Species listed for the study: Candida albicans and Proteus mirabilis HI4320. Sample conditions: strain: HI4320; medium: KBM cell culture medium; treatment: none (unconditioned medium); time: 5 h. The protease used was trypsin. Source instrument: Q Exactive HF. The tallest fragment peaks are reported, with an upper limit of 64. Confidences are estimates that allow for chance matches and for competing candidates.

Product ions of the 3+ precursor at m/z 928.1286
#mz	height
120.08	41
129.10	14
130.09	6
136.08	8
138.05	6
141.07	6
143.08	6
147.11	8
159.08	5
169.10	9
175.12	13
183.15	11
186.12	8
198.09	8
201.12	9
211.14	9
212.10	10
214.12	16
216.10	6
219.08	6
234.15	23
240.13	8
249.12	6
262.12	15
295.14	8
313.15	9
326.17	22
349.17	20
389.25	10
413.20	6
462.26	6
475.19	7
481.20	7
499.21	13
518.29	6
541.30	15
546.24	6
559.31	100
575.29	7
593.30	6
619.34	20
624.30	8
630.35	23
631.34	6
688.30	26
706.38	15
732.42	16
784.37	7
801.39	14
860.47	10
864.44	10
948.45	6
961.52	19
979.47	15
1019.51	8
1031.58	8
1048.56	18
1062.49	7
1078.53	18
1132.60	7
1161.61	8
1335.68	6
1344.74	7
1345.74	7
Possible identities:
* AAAM[Oxidation]GGNVIFNVGTGAGSIVDSFAPLDSK | confident, 99%
Elemental formula: C121H192N32O41S; Calculated monoisotopic mass: 2781.3643 Da; Intensity explained: 63%; Bonds covered: 17 of 28; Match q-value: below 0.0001; Neutral mass: 2781.364 Da; Residues whose order the peaks leave open: M4-G6, N7-V8, V12-A16, G17-I19, S22-F23
Fragment assignments: 120.08 is Imm-F | 129.10 is y1-H2O | 130.09 is y1-NH3 | 141.07 is internal GT-H2O | 143.08 is b2 | 147.11 is y1 | 159.08 is internal GT | 169.10 is internal AP | 183.15 is internal PL-CO | 186.12 is a3 | 198.09 is internal GTG-H2O | 201.12 is internal SI | 211.14 is internal PL | 214.12 is b3 | 216.10 is internal GTG | 219.08 is internal AM[Oxidation] | 234.15 is y2 | 262.12 is internal FN | 349.17 is y3 | 413.20 is internal PLDS | 462.26 is y4 | 475.19 is b6 | 541.30 is y5-H2O | 559.31 is y5 | 624.30 is b8-CH4SO | 630.35 is y6 | 688.30 is b8 | 784.37 is b9-NH3 | 801.39 is b9 | 864.44 is y8 | 948.45 is b10 | 979.47 is y9 | 1062.49 is b11 | 1078.53 is y10 | 1335.68 is y13
Likely interfering peptide: KEALTFDDVLLVPAHSTVLPNTADLSTQLTETIR/4 at m/z 928.00, with 175.12 is y1 | 389.25 is y3 | 518.29 is y4 | 619.34 is y5 | 732.42 is y6 | 961.52 is y8 | 1019.51 is b9 | 1048.56 is y9 | 1344.74 is b12